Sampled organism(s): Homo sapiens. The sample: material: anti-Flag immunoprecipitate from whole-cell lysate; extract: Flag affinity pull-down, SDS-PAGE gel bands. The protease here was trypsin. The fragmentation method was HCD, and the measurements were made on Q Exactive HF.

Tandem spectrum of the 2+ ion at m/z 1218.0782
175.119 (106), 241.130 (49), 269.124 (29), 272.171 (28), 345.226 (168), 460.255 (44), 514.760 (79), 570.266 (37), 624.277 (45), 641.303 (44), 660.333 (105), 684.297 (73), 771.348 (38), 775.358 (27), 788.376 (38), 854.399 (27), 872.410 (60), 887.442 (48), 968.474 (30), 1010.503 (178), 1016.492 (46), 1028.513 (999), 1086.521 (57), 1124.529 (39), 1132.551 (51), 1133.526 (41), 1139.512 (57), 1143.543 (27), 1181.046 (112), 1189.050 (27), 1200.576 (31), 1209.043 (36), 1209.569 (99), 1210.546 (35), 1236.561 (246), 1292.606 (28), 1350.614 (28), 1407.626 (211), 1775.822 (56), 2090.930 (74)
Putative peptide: (cam)-NPPGFAFVEFEDPRDAEDAVR, moderate
Measured neutral mass: 2434.142 Da
Labelled peaks: y1 (175.119), a2 (241.130), b2 (269.124), y3 (345.226), y4 (460.255), b5 (570.266), b6-NH3 (624.277), b6 (641.303), y6 (660.333), PRDAED internal (684.297), b7-NH3 (771.348), y7 (775.358), b7 (788.376), b8 (887.442), y9-H2O (1010.503), b9 (1016.492), y9 (1028.513), y20²⁺ (1132.551), y10 (1143.543), precursor-H2O²⁺ (1209.043), precursor-NH3²⁺ (1209.569), b11 (1292.606), b12 (1407.626), b15 (1775.822), b18 (2090.930)